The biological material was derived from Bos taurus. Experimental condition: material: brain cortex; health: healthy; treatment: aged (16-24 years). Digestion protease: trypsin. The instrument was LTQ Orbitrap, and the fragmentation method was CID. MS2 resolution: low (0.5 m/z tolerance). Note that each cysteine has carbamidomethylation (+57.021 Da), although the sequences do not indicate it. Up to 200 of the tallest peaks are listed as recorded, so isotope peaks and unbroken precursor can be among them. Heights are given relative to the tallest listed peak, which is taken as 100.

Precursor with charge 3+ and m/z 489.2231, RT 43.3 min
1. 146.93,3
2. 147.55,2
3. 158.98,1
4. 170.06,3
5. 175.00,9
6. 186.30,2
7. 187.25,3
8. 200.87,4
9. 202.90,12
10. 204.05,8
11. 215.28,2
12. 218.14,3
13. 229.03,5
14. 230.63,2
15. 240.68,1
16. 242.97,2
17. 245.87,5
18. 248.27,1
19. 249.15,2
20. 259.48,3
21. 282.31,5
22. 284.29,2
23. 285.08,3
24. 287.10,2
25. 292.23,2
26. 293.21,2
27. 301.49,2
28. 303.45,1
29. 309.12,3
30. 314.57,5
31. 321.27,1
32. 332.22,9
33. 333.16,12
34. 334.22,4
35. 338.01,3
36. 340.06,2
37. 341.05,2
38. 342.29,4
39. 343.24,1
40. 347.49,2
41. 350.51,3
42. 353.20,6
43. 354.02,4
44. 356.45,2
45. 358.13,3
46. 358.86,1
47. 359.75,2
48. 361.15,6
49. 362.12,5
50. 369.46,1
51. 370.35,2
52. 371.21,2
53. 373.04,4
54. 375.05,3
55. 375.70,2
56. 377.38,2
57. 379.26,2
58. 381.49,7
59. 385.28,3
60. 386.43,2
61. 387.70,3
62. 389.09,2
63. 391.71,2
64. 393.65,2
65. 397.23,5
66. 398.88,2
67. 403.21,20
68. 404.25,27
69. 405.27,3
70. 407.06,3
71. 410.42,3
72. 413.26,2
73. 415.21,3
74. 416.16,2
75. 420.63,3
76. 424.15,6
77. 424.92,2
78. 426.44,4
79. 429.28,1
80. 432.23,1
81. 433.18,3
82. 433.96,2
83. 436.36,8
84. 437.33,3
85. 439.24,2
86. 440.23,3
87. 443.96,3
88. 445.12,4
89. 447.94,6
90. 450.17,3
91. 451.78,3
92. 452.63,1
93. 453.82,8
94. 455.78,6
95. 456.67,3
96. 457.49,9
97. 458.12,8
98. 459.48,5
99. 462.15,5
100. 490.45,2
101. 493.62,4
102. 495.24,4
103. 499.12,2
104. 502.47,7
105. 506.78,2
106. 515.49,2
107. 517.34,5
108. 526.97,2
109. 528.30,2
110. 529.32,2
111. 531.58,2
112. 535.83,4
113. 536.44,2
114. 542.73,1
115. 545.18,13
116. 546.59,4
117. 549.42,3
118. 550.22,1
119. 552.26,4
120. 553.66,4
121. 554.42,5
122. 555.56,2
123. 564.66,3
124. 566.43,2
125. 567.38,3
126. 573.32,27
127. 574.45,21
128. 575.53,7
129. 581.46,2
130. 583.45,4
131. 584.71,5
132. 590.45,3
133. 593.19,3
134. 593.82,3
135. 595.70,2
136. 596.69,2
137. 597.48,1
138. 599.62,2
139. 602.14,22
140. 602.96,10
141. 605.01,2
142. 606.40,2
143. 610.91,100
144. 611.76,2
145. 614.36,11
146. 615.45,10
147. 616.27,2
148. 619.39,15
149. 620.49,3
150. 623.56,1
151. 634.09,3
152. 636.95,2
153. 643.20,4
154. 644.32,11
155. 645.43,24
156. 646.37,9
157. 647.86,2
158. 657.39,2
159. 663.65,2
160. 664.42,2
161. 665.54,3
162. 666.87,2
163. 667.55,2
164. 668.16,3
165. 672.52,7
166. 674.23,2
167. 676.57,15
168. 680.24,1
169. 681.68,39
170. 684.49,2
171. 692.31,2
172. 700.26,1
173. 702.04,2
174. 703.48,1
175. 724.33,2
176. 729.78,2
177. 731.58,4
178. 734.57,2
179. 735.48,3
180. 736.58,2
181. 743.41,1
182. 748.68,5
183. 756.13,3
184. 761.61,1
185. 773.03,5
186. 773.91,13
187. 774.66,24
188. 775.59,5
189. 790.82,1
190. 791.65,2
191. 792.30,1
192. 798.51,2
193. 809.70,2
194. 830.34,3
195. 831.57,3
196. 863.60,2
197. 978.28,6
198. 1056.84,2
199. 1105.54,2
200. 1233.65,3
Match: NMNKDDEEEITK
P(correct): 99%
Other candidates: none found
Chemical formula: C58H96N16O26S | Share of listed intensity explained: 15% | Cleavages seen: 4 of 11 | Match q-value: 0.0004 | Neutral mass: 1464.647 Da | Residues the ladder does not order: N3-E7, I10-K12
Fragment matches:
332.22,a3
361.15,y3
610.91,y10^2
619.39,y5
620.49,y5+i
676.57,y11^2